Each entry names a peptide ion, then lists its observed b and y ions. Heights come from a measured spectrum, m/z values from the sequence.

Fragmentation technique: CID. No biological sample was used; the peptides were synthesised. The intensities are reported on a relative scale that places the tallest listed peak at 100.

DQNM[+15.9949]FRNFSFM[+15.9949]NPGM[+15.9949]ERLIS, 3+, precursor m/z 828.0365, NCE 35
[
1) (1132.488, 100.00) [b18^2]
2) (782.819, 46.49) [b12^2]
3) (918.471, 39.44) [y8]
4) (725.798, 22.54) [b11^2]
5) (1075.946, 19.72) [b17^2]
6) (1032.514, 16.90) [y9]
7) (459.739, 15.49) [y8^2]
8) (1120.008, 14.08) [y18^2]
9) (652.240, 9.86) [b5]
10) (707.329, 9.86) [y12^2]
11) (933.374, 9.86) [b15^2]
12) (997.895, 9.86) [b16^2]
13) (989.469, 8.45) [y16^2]
14) (1069.452, 8.45) [b8]
15) (1156.484, 8.45) [b9]
16) (617.362, 7.04) [y5]
17) (663.813, 7.04) [y11^2]
18) (488.319, 5.64) [y4]
19) (516.761, 5.64) [y9^2]
20) (764.397, 5.64) [y6]
21) (808.341, 5.64) [b6]
22) (915.935, 5.64) [y15^2]
23) (1179.550, 5.64) [y10]
24) (1303.552, 5.64) [b10]
25) (535.230, 4.23) [b8^2]
26) (922.384, 4.23) [b7]
27) (1450.588, 4.23) [b11]
28) (1564.631, 4.23) [b12]
29) (505.171, 2.82) [b4]
30) (578.746, 2.82) [b9^2]
31) (780.863, 2.82) [y13^2]
32) (1062.987, 2.82) [y17^2]
33) (1189.030, 2.82) [b19^2]
34) (461.695, 1.41) [b7^2]
35) (590.278, 1.41) [y10^2]
36) (821.419, 1.41) [y7]
37) (859.856, 1.41) [b14^2]
38) (1326.618, 1.41) [y11]
]

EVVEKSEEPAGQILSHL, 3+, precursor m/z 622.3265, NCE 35
[
1) (468.269, 100.00) [y9^2]
2) (469.277, 58.01) [y4]
3) (818.931, 43.99) [y15^2]
4) (582.361, 25.00) [y5]
5) (767.441, 25.00) [y7]
6) (578.280, 21.00) [b11^2]
7) (769.396, 20.00) [y14^2]
8) (356.193, 18.01) [y3]
9) (868.465, 17.00) [y16^2]
10) (698.851, 16.00) [b13^2]
11) (867.439, 11.00) [b16^2]
12) (935.531, 11.00) [y9]
13) (585.324, 10.00) [b5]
14) (642.309, 10.00) [b12^2]
15) (710.420, 10.00) [y6]
16) (532.790, 9.00) [y10^2]
17) (704.875, 9.00) [y13^2]
18) (384.224, 8.00) [y7^2]
19) (755.393, 8.00) [b14^2]
20) (930.441, 8.00) [b8]
21) (549.769, 7.00) [b10^2]
22) (838.478, 7.00) [y8]
23) (229.118, 6.00) [b2]
24) (514.251, 5.00) [b9^2]
25) (798.909, 5.00) [b15^2]
26) (269.161, 4.00) [y2]
27) (597.312, 4.00) [y11^2]
28) (801.399, 4.00) [b7]
29) (355.713, 3.00) [y6^2]
30) (465.724, 3.00) [b8^2]
31) (457.229, 2.00) [b4]
32) (291.684, 1.00) [y5^2]
33) (401.203, 1.00) [b7^2]
34) (419.743, 1.00) [y8^2]
35) (640.828, 1.00) [y12^2]
]

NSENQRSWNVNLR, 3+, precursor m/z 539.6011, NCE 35
[
1) (708.361, 100.00) [y11^2]
2) (643.839, 71.00) [y10^2]
3) (522.789, 47.00) [y8^2]
4) (501.314, 39.99) [y4]
5) (615.357, 35.01) [y5]
6) (751.877, 20.00) [y12^2]
7) (402.246, 16.00) [y3]
8) (586.818, 11.00) [y9^2]
9) (202.082, 9.00) [b2]
10) (331.125, 7.00) [b3]
11) (608.279, 6.00) [b10^2]
12) (558.745, 5.00) [b9^2]
13) (801.437, 5.00) [y6]
14) (445.168, 4.00) [b4]
15) (175.119, 3.00) [y1]
16) (308.182, 3.00) [y5^2]
17) (401.222, 3.00) [y6^2]
18) (444.738, 3.00) [y7^2]
19) (888.469, 3.00) [y7]
20) (288.203, 2.00) [y2]
21) (365.167, 2.00) [b6^2]
22) (408.683, 2.00) [b7^2]
23) (573.226, 2.00) [b5]
24) (665.300, 2.00) [b11^2]
25) (721.842, 2.00) [b12^2]
26) (729.327, 2.00) [b6]
27) (816.359, 2.00) [b7]
]

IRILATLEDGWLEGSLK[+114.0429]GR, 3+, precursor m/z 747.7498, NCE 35
[
1) (860.458, 100.00) [y7]
2) (731.416, 99.02) [y6]
3) (973.543, 48.00) [y8]
4) (474.278, 34.01) [y3]
5) (634.854, 34.01) [b11^2]
6) (674.394, 28.00) [y5]
7) (691.396, 26.00) [b12^2]
8) (1268.700, 26.00) [b11]
9) (587.362, 24.00) [y4]
10) (1082.620, 23.00) [b10]
11) (1005.555, 21.00) [b17^2]
12) (1025.599, 20.00) [b9]
13) (668.445, 15.00) [b6]
14) (910.572, 14.00) [b8]
15) (487.275, 12.00) [y8^2]
16) (781.529, 12.00) [b7]
17) (567.398, 10.00) [b5]
18) (608.825, 10.00) [y10^2]
19) (1034.065, 10.00) [b18^2]
20) (232.140, 9.00) [y2]
21) (580.315, 9.00) [y9^2]
22) (666.339, 8.00) [y11^2]
23) (1381.784, 8.00) [b12]
24) (496.361, 7.00) [b4]
25) (827.944, 7.00) [b15^2]
26) (986.529, 6.00) [y17^2]
27) (430.733, 5.00) [y7^2]
28) (873.444, 5.00) [y15^2]
29) (383.277, 4.00) [b3]
30) (513.303, 4.00) [b9^2]
31) (755.917, 4.00) [b13^2]
32) (929.987, 4.00) [y16^2]
33) (1159.622, 4.00) [y9]
34) (366.212, 3.00) [y6^2]
35) (541.814, 3.00) [b10^2]
36) (784.428, 3.00) [b14^2]
37) (787.402, 3.00) [y13^2]
38) (884.486, 3.00) [b16^2]
39) (1510.826, 3.00) [b13]
40) (270.192, 2.00) [b2]
41) (455.790, 2.00) [b8^2]
42) (837.926, 2.00) [y14^2]
43) (1064.579, 2.00) [y18^2]
44) (1216.643, 2.00) [y10]
45) (294.185, 1.00) [y4^2]
46) (337.701, 1.00) [y5^2]
47) (391.268, 1.00) [b7^2]
48) (1331.670, 1.00) [y11]
]

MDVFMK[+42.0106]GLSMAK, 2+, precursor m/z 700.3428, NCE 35
[
1) (606.328, 100.00) [y6]
2) (1054.542, 85.01) [y9]
3) (436.222, 72.02) [y4]
4) (907.474, 68.99) [y8]
5) (776.433, 66.02) [y7]
6) (794.358, 52.00) [b6]
7) (964.463, 52.00) [b8]
8) (577.309, 33.01) [y10^2]
9) (346.143, 27.00) [b3]
10) (1051.495, 24.00) [b9]
11) (1253.573, 24.00) [b11]
12) (349.190, 20.00) [y3]
13) (624.252, 18.99) [b5]
14) (1153.611, 18.99) [y10]
15) (247.075, 18.01) [b2]
16) (493.212, 15.00) [b4]
17) (527.775, 12.00) [y9^2]
18) (549.307, 11.00) [y5]
19) (851.379, 8.00) [b7]
20) (1182.536, 7.00) [b10]
21) (1268.638, 5.00) [y11]
22) (218.150, 4.00) [y2]
23) (634.823, 4.00) [y11^2]
24) (454.241, 3.00) [y8^2]
25) (627.290, 2.00) [b11^2]
26) (482.735, 1.00) [b8^2]
]

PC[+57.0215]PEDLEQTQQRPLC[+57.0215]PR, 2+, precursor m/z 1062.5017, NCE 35
[
1) (763.399, 100.00) [y12^2]
2) (642.339, 34.01) [y5]
3) (933.960, 22.00) [y15^2]
4) (820.912, 18.99) [y13^2]
5) (1482.664, 11.00) [b12]
6) (1054.557, 10.00) [y8]
7) (1283.664, 6.00) [y10]
8) (926.499, 5.00) [y7]
9) (599.213, 4.00) [b5]
10) (484.186, 3.00) [b4]
11) (741.836, 3.00) [b12^2]
12) (969.398, 3.00) [b8]
13) (1525.790, 3.00) [y12]
14) (1692.801, 3.00) [b14]
15) (432.202, 2.00) [y3]
16) (706.857, 2.00) [y11^2]
17) (712.297, 2.00) [b6]
18) (798.440, 2.00) [y6]
19) (841.340, 2.00) [b7]
20) (578.306, 1.00) [y9^2]
21) (885.434, 1.00) [y14^2]
22) (1155.605, 1.00) [y9]
23) (1198.505, 1.00) [b10]
24) (1852.832, 1.00) [b15]
]

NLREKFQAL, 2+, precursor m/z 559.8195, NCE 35
[
1) (641.373, 100.00) [b5]
2) (494.272, 83.98) [b8^2]
3) (788.441, 54.00) [b6]
4) (458.754, 48.00) [b7^2]
5) (513.278, 41.99) [b4]
6) (384.235, 37.99) [b3]
7) (394.724, 24.00) [b6^2]
8) (916.500, 22.00) [b7]
9) (735.404, 18.01) [y6]
10) (478.266, 16.00) [y4]
11) (606.361, 16.00) [y5]
12) (891.505, 14.00) [y7]
13) (228.134, 12.00) [b2]
14) (331.198, 12.00) [y3]
15) (446.256, 12.00) [y7^2]
16) (368.205, 10.00) [y6^2]
17) (203.139, 8.00) [y2]
18) (321.190, 6.00) [b5^2]
]

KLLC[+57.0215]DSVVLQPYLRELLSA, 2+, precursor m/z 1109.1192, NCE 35
[
1) (1061.599, 100.00) [y9]
2) (1156.639, 37.01) [b10]
3) (1021.079, 34.01) [b17^2]
4) (1302.742, 33.01) [y11]
5) (1064.595, 27.00) [b18^2]
6) (1189.658, 27.00) [y10]
7) (1401.810, 27.00) [y12]
8) (1028.581, 26.00) [b9]
9) (964.546, 24.00) [y8]
10) (915.497, 21.00) [b8]
11) (1587.911, 20.00) [y14]
12) (907.995, 15.00) [b15^2]
13) (630.328, 14.00) [b5]
14) (816.428, 12.00) [b7]
15) (688.399, 9.00) [y6]
16) (801.483, 5.00) [y7]
17) (843.474, 5.00) [b14^2]
18) (1862.968, 5.00) [y16]
19) (1500.878, 4.00) [y13]
20) (1702.937, 4.00) [y15]
21) (717.360, 3.00) [b6]
22) (1529.840, 3.00) [b13]
23) (515.301, 2.00) [b4]
24) (794.459, 2.00) [y14^2]
25) (851.972, 2.00) [y15^2]
26) (931.988, 2.00) [y16^2]
27) (1416.755, 2.00) [b12]
28) (1976.052, 2.00) [y17]
29) (355.270, 1.00) [b3]
30) (532.298, 1.00) [y5]
31) (1685.941, 1.00) [b14]
]

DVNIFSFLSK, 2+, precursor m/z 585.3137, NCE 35
[
1) (728.398, 100.00) [y6]
2) (955.525, 39.99) [y8]
3) (442.230, 38.99) [b4]
4) (329.146, 34.01) [b3]
5) (478.266, 13.00) [y8^2]
6) (841.482, 13.00) [y7]
7) (215.103, 12.00) [b2]
8) (494.297, 10.00) [y4]
9) (234.145, 7.00) [y2]
10) (936.483, 6.00) [b8]
11) (347.229, 5.00) [y3]
12) (676.330, 5.00) [b6]
13) (527.800, 2.00) [y9^2]
14) (1023.515, 2.00) [b9]
15) (823.398, 1.00) [b7]
]

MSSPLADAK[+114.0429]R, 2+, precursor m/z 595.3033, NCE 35
[
1) (486.267, 100.00) [y8^2]
2) (442.751, 96.00) [y7^2]
3) (884.495, 50.98) [y7]
4) (674.358, 37.99) [y5]
5) (603.321, 30.00) [y4]
6) (488.294, 24.00) [y3]
7) (587.286, 18.01) [b6]
8) (529.783, 13.00) [y9^2]
9) (787.442, 9.00) [y6]
10) (971.527, 9.00) [y8]
11) (702.313, 8.00) [b7]
12) (1058.559, 6.00) [y9]
13) (417.257, 5.00) [y2]
14) (516.249, 5.00) [b5]
15) (1015.488, 5.00) [b9]
16) (306.112, 4.00) [b3]
17) (219.080, 3.00) [b2]
18) (394.225, 3.00) [y6^2]
19) (175.119, 2.00) [y1]
20) (773.350, 2.00) [b8]
]

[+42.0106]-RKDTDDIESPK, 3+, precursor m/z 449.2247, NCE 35
[
1) (443.717, 100.00) [b7^2]
2) (329.661, 50.98) [b5^2]
3) (387.175, 49.00) [b6^2]
4) (688.351, 42.99) [y6]
5) (573.324, 41.99) [y5]
6) (460.240, 34.01) [y4]
7) (331.198, 29.00) [y3]
8) (442.241, 24.00) [b3]
9) (551.754, 21.00) [b9^2]
10) (244.166, 16.00) [y2]
11) (543.289, 14.00) [b4]
12) (574.278, 14.00) [y10^2]
13) (600.281, 14.00) [b10^2]
14) (658.315, 12.00) [b5]
15) (199.119, 10.00) [b1]
16) (773.342, 8.00) [b6]
17) (508.238, 6.00) [b8^2]
18) (803.378, 6.00) [y7]
19) (147.113, 5.00) [y1]
20) (272.148, 5.00) [b4^2]
21) (327.214, 5.00) [b2]
22) (221.624, 3.00) [b3^2]
23) (287.166, 3.00) [y5^2]
24) (886.427, 3.00) [b7]
25) (904.426, 2.00) [y8]
26) (230.624, 1.00) [y4^2]
27) (344.679, 1.00) [y6^2]
28) (1015.469, 1.00) [b8]
]

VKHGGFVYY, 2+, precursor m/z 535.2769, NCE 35
[
1) (444.740, 100.00) [b8^2]
2) (725.409, 43.99) [b7]
3) (345.145, 34.01) [y2]
4) (888.473, 31.01) [b8]
5) (842.383, 18.01) [y7]
6) (422.251, 17.00) [b4]
7) (182.081, 15.00) [y1]
8) (626.341, 8.00) [b6]
9) (228.171, 4.00) [b2]
10) (363.208, 4.00) [b7^2]
11) (485.743, 4.00) [y8^2]
12) (479.272, 3.00) [b5]
13) (365.230, 2.00) [b3]
14) (591.281, 2.00) [y4]
15) (211.629, 1.00) [b4^2]
16) (705.324, 1.00) [y6]
]

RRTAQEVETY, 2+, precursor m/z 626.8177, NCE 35
[
1) (485.757, 100.00) [b8^2]
2) (536.281, 87.99) [b9^2]
3) (371.701, 40.99) [b6^2]
4) (283.129, 24.00) [y2]
5) (421.236, 10.00) [b7^2]
6) (182.081, 4.00) [y1]
7) (307.180, 4.00) [b5^2]
8) (313.210, 3.00) [b2]
9) (613.353, 3.00) [b5]
10) (742.395, 3.00) [b6]
11) (511.240, 2.00) [y4]
12) (1096.527, 2.00) [y9]
13) (412.171, 1.00) [y3]
14) (841.464, 1.00) [b7]
15) (970.506, 1.00) [b8]
]